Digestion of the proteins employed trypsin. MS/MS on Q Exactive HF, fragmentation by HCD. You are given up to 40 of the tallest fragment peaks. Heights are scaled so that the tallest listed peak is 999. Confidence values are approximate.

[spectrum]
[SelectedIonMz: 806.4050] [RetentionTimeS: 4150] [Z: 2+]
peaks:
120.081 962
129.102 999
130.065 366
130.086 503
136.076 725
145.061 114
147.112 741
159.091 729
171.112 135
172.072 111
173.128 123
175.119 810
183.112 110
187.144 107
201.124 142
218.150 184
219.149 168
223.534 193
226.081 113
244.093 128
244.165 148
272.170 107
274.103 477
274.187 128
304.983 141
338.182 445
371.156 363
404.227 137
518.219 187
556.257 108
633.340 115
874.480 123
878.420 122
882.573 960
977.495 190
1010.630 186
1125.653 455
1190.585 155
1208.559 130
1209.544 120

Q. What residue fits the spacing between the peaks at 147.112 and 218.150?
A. The two peaks differ by 71.038; this matches alanine (A), residue mass 71.037.

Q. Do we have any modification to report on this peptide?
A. No, nothing to report.

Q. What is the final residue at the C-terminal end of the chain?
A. Residue: lysine (K).

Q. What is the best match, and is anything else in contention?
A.
1. SGEVDLHQLASAWAK (confident)

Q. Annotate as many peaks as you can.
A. 147.112 y(1) +K | 218.150 y(2) +A | 404.227 y(3) +W | 633.340 y(6) +ASA | 874.480 y(8) +QL | 145.061 b(2) +SG | 274.103 b(3) +E | 129.102 y(1)-H2O | 130.086 y(1)-NH3 | 201.124 y(2)-NH3 | 1190.585 b(12)-H2O | 159.091 imm(W)

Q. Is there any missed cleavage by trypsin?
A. No, none.

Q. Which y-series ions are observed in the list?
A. y1, y2, y3, y6 and y8.

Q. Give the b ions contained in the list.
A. b2 and b3.

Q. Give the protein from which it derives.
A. FERRY endosomal RAB5 effector complex subunit 3 (Ferry3, Q91YN0), residues 90 to 104.